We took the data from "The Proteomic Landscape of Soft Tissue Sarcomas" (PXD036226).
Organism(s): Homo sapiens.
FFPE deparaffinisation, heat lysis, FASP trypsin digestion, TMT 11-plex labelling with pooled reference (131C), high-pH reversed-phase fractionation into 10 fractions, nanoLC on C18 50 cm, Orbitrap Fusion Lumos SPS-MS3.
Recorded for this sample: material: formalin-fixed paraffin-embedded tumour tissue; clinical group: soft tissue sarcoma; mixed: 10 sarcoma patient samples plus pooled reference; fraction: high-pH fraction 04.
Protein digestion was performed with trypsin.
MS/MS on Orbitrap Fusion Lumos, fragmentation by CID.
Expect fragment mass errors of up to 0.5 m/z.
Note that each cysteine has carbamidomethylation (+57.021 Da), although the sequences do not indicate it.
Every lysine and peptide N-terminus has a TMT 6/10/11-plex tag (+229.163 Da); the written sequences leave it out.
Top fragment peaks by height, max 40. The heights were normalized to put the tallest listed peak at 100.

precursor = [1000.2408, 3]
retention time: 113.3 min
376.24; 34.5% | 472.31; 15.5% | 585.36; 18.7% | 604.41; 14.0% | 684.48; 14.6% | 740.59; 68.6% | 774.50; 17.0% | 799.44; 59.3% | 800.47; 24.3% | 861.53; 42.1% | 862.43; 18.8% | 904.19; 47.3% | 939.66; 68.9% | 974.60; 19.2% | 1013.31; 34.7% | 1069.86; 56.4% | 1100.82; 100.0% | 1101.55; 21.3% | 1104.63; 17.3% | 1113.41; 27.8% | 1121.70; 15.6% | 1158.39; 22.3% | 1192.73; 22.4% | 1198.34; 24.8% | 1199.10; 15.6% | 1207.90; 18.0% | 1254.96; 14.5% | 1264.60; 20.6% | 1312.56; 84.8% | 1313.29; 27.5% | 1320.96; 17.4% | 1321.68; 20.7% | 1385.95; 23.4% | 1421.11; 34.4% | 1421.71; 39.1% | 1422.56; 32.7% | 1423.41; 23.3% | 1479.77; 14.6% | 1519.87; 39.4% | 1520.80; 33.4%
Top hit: ELLVDCYKPTEAFISGLLDK, very strong
Modified residues: only the fixed ones
Elemental formula: C129[13C]12H227N26[15N]3O39S
Theoretical neutral mass: 2997.6705 Da
Precursor mass error: +10.0 ppm
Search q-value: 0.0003
Measured neutral mass: 2997.701 Da
Fragment annotation:
  376.24 y1
  472.31 b2
  585.36 b3
  604.41 y3
  684.48 b4
  740.59 b8^2
  774.50 y5
  799.44 b5
  800.47 b5 M+1
  861.53 y6
  862.43 y6 M+1
  904.19 b11^2
  939.66 b12^2
  974.60 y7
  1013.31 b13^2
  1069.86 b14^2
  1100.82 y15^2
  1113.41 b15^2
  1121.70 y8
  1158.39 y16^2
  1192.73 y9
  1198.34 b17^2
  1207.90 y17^2
  1254.96 b18^2
  1264.60 y18^2
  1312.56 b19^2
  1320.96 y19^2
  1321.68 y10
  1479.77 b8
  1519.87 y12
  1520.80 y12 M+1